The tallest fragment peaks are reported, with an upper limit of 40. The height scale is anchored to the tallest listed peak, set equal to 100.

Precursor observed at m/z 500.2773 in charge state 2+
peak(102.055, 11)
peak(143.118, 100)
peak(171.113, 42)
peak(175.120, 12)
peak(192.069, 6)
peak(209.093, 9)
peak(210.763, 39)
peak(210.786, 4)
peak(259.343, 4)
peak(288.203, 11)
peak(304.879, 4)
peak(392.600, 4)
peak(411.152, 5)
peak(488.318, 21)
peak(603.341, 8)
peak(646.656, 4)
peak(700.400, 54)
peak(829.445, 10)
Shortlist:
1. GIEPDSLLR, probability 0.99
PTMs: none
Precursor error: +0.4 ppm
Intensity explained: 78%
Bonds covered: 6 of 8
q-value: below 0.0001
Protein: Glycerol-3-phosphate dehydrogenase [NAD(P)+] (gpsA, P46919)
Position in protein: 107-115
Observed mass: 998.540 Da
Order not fixed by the main ion series: G1-I2, S6-L7
Peak identities: {"y1": 175.120, "y2": 288.203, "y4": 488.318, "y5": 603.341, "y6": 700.400, "y7": 829.445, "b2": 171.113, "a2": 143.118, "imm(E)": 102.055}

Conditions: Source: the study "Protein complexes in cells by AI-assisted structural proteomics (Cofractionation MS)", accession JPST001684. Source organism: Bacillus subtilis subsp. subtilis str. 168. Sample conditions: strain: 168. Protein cleavage by trypsin. Acquired on Q Exactive.